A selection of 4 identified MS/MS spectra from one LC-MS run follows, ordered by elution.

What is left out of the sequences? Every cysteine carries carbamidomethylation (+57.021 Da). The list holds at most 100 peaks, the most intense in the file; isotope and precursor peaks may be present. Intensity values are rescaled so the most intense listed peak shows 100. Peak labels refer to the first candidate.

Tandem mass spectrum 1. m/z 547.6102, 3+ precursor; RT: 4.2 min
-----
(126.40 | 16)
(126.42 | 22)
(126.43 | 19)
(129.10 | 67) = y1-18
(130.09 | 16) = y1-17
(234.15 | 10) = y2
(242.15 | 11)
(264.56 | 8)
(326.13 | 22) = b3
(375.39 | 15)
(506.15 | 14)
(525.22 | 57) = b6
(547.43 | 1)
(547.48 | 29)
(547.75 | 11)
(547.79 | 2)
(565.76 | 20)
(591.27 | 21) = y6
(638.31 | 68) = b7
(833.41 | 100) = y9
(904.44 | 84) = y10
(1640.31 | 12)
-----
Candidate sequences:
* MGHAGAIVAGGKGDANSK	90%
Calculated monoisotopic mass: 1639.8100 Da
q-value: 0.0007

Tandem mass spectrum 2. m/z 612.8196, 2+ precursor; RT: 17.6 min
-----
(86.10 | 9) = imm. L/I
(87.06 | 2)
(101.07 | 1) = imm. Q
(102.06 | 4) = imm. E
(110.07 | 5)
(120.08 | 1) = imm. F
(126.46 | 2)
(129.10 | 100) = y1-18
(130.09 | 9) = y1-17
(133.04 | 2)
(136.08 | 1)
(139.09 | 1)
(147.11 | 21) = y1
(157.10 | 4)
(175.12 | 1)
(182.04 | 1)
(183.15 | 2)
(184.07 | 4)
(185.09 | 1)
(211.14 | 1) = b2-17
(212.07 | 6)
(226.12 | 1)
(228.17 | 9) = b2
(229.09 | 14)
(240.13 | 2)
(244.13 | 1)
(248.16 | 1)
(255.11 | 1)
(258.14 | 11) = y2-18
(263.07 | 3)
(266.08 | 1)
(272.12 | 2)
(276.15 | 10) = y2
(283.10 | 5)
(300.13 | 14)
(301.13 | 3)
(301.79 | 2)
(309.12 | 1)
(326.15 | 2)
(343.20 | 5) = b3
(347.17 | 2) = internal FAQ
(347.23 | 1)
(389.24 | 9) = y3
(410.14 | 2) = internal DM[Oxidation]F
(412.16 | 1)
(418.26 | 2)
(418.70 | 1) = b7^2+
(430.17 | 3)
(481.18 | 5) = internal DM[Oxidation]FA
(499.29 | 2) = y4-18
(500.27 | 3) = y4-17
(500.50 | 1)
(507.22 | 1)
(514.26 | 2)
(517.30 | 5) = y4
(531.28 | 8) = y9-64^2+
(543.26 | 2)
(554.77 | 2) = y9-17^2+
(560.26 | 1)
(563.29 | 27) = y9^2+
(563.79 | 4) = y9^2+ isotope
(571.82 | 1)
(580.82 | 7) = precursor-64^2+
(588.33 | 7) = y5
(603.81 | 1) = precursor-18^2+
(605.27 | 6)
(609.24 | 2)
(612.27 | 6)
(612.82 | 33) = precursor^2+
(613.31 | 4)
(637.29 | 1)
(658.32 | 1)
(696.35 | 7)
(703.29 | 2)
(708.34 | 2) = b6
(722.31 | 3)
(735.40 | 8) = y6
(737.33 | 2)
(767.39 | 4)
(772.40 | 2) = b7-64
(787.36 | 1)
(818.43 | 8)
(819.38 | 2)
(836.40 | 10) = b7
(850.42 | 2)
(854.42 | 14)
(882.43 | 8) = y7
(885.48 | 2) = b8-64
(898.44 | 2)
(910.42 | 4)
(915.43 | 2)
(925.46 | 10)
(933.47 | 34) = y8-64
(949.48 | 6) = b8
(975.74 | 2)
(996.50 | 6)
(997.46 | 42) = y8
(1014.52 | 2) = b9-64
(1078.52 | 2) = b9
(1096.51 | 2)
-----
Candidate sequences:
* VKDM[Oxidation]FAQIEK	99%
Calculated monoisotopic mass: 1223.6220 Da
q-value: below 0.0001
Likely interfering peptide: NNAASAYDAVTK, 2+, precursor 612.80. Ions: 229.09 b2; 248.16 y2; 300.13 b3; 347.23 y3; 418.26 y4; 696.35 y6; 767.39 y7; 854.42 y8; 925.46 y9; 996.50 y10

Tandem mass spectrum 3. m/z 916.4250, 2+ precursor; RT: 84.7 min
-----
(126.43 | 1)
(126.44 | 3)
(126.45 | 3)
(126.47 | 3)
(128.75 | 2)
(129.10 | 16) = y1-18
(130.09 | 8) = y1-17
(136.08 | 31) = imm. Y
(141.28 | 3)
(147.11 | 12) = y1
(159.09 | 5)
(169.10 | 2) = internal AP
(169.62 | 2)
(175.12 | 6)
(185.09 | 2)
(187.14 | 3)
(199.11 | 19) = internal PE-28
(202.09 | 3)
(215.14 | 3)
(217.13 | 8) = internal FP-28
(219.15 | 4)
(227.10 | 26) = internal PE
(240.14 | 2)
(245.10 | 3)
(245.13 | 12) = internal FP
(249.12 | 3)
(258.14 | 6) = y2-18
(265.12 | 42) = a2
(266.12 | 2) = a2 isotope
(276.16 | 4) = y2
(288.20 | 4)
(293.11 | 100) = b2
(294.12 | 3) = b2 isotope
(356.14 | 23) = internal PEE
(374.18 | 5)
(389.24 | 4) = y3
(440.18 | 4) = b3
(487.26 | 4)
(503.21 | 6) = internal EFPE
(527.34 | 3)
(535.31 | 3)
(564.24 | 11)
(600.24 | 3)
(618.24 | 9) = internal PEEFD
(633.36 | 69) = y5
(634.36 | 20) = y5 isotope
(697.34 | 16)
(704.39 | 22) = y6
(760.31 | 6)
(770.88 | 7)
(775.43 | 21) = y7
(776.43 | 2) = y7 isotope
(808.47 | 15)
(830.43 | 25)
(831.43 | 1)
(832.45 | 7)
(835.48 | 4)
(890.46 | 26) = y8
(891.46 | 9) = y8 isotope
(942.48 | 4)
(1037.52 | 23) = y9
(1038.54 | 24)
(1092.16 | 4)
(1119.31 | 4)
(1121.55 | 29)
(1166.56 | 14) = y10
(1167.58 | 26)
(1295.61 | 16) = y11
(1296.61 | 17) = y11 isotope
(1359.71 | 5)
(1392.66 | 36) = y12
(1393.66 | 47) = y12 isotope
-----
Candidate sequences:
* YEFPEEFDAAPFLEK	99%
Calculated monoisotopic mass: 1830.8352 Da
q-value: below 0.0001

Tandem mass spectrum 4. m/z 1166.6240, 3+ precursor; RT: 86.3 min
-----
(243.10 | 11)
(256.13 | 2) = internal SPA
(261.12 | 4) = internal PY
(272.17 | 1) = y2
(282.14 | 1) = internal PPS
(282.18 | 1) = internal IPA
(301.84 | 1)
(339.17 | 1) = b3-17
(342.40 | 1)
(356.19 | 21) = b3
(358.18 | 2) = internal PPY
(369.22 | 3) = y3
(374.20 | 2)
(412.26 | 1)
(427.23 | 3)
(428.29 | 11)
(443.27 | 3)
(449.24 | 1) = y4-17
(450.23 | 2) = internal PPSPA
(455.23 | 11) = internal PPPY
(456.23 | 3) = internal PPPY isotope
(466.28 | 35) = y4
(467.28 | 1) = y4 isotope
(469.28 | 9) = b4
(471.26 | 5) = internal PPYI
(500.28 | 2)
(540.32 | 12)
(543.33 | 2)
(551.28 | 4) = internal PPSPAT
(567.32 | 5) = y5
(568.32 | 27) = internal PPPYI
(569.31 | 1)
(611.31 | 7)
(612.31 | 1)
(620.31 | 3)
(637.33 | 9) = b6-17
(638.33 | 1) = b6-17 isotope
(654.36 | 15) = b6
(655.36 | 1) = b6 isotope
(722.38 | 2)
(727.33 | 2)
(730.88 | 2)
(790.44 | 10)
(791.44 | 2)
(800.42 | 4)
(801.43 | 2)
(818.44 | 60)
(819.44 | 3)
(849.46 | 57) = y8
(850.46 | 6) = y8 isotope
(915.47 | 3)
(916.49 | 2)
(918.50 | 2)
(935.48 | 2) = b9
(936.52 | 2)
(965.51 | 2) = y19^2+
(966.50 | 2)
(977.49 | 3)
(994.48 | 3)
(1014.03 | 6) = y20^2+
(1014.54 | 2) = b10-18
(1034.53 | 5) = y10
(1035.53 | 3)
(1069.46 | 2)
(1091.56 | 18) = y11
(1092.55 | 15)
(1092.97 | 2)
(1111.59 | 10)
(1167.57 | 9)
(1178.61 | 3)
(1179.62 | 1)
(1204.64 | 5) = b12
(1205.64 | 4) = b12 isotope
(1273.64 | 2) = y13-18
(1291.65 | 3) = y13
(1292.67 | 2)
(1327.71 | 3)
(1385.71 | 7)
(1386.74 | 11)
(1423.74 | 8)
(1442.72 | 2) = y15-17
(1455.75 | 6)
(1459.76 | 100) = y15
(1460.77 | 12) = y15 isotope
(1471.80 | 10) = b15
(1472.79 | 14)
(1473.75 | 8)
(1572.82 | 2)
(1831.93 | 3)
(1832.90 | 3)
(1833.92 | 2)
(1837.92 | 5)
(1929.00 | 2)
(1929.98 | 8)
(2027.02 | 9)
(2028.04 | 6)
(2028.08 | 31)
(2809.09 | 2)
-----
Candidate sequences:
* NQLLGQPPSPATGPLPPPYIPASLGGQPGQTPPPR	90%
Calculated monoisotopic mass: 3496.8467 Da
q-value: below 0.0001

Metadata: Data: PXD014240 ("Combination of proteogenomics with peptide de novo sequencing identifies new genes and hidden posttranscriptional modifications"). Sample: Sordaria macrospora. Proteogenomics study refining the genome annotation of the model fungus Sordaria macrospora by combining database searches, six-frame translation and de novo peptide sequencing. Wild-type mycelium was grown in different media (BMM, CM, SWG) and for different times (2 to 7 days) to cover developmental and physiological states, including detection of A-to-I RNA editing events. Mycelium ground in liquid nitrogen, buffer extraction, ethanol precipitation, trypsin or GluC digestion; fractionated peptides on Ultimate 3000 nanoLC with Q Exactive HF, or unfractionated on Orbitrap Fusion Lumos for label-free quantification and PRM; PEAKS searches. The sample: strain: R19027 (wild type); genotype: wild type; genome: PRJNA391581; material: mycelium; time: 7 days; medium: BMM liquid medium; method: trypsin digestion, pH 8. The protease here was trypsin.